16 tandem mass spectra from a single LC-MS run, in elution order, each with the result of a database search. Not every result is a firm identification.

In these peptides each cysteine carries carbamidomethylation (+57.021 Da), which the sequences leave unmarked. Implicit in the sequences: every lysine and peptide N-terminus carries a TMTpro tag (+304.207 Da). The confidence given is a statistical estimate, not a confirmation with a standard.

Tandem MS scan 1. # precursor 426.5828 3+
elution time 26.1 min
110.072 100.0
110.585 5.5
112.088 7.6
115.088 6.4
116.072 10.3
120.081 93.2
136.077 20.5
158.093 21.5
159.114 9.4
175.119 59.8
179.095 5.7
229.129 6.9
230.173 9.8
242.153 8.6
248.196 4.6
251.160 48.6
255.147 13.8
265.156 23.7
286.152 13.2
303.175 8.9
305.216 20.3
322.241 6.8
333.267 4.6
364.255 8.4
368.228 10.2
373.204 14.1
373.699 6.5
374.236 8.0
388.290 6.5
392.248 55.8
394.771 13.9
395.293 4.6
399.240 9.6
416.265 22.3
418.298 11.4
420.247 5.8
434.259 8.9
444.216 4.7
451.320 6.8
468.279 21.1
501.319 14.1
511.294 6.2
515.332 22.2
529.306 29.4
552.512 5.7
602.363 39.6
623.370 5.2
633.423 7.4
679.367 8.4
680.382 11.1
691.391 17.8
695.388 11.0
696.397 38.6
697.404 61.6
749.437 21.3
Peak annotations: y1 +R 175.119, y3 +GA 303.175, y4 +I 416.265, y5 +V 515.332, y6 +S 602.363, y7 +F 749.437, b1 +S 392.248, b2 +H 529.306, b2^2+ 265.156, y1-17 158.093, y2-17 229.129, y3-17 286.152, y4-17 399.240, b2-18 511.294, b4-18^2+ 373.204, a1 364.255, a2 501.319, imm(H) 110.072, imm(R-17) 112.088, imm(F) 120.081, tag ion 305.216
Best candidate: SHFSVIGAR
Confidence in the match: almost certain
Chemical formula: C51[13C]7H93N15[15N]2O15

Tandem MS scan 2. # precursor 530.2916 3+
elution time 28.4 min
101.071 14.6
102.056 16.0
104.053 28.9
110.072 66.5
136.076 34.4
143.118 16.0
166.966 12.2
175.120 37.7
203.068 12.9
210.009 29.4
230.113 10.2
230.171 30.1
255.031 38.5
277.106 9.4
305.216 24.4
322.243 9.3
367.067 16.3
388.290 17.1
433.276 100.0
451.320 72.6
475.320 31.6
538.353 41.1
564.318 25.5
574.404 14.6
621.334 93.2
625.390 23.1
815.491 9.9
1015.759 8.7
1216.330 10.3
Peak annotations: y1 +K 451.320, y2 +S 538.353, y3 +S 625.390, b1 +Q 433.276, b2 +M 564.318, b3 +G 621.334, int DS 203.068, imm(Q) 101.071, imm(M) 104.053, tag ion 305.216
Best candidate: QMGIDDSSK
Confidence in the match: highly likely
Chemical formula: C54[13C]14H115N13[15N]4O23S

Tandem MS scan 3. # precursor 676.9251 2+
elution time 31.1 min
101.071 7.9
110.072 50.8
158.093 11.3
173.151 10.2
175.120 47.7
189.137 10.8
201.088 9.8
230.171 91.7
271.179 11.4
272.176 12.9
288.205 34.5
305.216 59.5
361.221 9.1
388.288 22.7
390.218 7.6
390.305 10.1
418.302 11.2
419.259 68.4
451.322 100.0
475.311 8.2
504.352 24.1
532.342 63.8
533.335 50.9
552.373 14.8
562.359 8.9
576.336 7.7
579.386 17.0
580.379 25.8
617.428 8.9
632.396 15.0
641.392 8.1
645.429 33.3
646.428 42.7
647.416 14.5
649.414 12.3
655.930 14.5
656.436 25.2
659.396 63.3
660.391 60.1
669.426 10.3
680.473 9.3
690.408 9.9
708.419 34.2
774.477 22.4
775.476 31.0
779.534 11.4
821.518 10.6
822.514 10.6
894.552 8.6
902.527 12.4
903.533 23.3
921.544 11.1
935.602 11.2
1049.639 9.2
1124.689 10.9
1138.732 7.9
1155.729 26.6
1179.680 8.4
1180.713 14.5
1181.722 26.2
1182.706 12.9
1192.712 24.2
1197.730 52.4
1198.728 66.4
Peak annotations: y1 +K 451.322, y3 +AG 579.386, y4 +E 708.419, y5 +L 821.518, b1 +N 419.259, b2 +L 532.342, b3 +L 645.429, b4 +E 774.477, b6 +AG 902.527, y3-17 562.359, y4-18 690.408, a2 504.352, a3 617.428, tag ion 305.216, y5 iso1 822.514
Best candidate: NLLEAGK
Confidence in the match: about even

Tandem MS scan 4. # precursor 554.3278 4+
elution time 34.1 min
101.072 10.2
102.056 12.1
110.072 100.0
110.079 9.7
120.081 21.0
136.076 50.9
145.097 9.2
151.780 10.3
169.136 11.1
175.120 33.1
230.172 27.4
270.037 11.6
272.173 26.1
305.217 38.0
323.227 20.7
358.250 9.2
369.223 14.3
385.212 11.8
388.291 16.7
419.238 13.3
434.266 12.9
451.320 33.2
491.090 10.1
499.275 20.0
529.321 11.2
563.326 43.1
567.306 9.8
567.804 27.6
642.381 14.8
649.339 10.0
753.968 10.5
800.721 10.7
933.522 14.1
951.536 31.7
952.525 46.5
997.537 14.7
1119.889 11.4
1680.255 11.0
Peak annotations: nothing assigned
Best candidate: no confident match

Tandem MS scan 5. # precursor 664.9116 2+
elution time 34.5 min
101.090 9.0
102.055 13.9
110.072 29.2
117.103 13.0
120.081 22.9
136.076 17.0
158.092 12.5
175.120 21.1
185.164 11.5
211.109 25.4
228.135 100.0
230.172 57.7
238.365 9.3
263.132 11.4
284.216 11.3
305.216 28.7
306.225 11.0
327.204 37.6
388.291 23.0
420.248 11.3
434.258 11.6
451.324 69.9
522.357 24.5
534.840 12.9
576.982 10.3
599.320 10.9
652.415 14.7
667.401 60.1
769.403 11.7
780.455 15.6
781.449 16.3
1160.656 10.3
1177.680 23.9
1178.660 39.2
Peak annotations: nothing assigned
Best candidate: no confident match

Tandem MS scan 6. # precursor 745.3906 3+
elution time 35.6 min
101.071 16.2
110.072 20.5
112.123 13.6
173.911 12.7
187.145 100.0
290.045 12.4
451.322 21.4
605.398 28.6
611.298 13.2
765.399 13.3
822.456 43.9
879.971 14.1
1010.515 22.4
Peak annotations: nothing assigned
Best candidate: not identified

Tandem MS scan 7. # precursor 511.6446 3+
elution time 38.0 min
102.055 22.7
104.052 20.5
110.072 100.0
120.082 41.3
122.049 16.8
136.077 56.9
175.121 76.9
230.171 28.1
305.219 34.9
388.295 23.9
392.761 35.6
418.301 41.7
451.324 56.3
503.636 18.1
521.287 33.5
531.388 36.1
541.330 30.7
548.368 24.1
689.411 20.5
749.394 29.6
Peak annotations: nothing assigned
Best candidate: not identified

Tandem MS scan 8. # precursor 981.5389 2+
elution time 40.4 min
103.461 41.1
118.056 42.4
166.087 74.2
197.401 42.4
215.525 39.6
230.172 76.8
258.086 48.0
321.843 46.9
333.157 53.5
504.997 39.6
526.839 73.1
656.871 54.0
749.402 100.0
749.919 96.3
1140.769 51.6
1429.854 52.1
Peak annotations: b4 749.402
Best candidate: ACRGEARFVCK
Confidence in the match: about even

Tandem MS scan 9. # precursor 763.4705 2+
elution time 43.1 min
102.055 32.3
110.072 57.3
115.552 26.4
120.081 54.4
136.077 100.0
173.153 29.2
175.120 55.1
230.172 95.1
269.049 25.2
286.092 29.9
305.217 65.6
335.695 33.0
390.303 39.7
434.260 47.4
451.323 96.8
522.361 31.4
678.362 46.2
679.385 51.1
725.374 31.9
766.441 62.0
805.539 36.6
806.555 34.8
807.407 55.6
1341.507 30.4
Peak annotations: nothing assigned
Best candidate: not identified

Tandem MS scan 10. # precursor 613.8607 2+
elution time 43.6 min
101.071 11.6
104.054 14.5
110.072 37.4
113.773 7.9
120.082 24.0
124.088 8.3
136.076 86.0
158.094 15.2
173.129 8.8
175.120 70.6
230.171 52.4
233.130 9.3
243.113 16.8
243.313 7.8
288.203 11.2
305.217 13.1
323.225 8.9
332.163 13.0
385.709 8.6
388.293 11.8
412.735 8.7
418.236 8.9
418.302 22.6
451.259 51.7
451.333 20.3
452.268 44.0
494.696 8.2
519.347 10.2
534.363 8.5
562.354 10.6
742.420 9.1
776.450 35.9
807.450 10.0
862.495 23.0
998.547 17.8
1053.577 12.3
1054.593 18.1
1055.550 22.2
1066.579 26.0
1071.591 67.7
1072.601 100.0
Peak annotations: nothing assigned
Best candidate: none found

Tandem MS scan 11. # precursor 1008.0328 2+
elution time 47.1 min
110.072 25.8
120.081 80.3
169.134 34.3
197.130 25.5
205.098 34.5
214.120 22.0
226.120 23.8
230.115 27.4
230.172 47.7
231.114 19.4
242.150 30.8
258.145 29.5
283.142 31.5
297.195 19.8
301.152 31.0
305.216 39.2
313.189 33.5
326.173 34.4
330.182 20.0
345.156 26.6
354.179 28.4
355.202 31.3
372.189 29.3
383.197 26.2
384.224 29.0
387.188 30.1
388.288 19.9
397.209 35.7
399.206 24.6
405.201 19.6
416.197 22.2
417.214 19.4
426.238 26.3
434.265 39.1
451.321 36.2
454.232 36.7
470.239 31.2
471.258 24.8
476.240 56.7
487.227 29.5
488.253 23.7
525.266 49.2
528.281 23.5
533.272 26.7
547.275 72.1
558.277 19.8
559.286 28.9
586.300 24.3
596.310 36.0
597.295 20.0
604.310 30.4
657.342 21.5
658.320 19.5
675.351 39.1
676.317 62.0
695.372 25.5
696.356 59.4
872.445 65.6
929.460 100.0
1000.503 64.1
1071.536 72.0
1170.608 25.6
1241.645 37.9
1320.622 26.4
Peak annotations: nothing assigned
Best candidate: none found

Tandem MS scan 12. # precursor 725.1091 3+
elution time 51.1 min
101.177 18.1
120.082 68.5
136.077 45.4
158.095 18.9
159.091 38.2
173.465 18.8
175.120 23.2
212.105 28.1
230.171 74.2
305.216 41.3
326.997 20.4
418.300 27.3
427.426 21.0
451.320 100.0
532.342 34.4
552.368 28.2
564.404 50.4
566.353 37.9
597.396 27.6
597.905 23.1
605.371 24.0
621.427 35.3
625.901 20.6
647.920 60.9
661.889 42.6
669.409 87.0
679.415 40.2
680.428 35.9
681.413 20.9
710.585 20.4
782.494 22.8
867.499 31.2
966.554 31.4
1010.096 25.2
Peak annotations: nothing assigned
Best candidate: unassigned

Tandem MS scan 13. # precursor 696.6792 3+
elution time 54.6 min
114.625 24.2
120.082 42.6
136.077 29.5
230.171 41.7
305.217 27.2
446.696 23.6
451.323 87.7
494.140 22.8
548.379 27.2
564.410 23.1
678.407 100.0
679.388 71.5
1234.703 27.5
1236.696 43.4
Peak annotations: nothing assigned
Best candidate: not identified

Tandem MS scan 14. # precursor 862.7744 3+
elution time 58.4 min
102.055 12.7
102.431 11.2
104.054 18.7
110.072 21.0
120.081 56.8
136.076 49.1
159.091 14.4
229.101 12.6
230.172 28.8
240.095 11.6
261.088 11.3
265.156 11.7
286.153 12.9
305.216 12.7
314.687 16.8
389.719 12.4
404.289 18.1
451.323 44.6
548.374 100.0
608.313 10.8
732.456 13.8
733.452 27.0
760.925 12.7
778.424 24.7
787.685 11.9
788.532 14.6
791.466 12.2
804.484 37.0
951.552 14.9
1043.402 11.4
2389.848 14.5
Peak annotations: nothing assigned
Best candidate: no confident match

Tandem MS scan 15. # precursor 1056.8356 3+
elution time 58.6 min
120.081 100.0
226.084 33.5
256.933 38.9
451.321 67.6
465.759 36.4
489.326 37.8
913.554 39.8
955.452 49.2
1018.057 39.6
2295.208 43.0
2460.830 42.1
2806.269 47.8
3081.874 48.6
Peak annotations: y1 +K 451.321, y5 913.554, b5 955.452, imm(F) 120.081
Best candidate: DMEQFFDDLSDSFSGTEPEVHK
Confidence in the match: about even

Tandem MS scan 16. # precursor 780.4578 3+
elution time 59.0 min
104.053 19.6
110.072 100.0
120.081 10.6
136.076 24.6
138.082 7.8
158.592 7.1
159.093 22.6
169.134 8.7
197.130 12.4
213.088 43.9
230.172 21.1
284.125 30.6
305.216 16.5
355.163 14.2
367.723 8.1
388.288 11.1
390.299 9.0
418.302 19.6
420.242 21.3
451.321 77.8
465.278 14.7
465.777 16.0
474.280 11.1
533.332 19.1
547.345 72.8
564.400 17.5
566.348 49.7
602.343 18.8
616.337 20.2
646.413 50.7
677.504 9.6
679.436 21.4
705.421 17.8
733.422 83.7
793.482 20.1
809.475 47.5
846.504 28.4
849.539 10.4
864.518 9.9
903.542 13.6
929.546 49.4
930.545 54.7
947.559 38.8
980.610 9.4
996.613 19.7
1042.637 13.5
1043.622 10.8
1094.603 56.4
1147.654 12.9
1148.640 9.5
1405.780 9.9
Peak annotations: nothing assigned
Best candidate: no reliable match

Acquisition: Derived from Mus musculus. The sample: material: medial prefrontal cortex. enzyme=trypsin. Recorded on Orbitrap Fusion Lumos.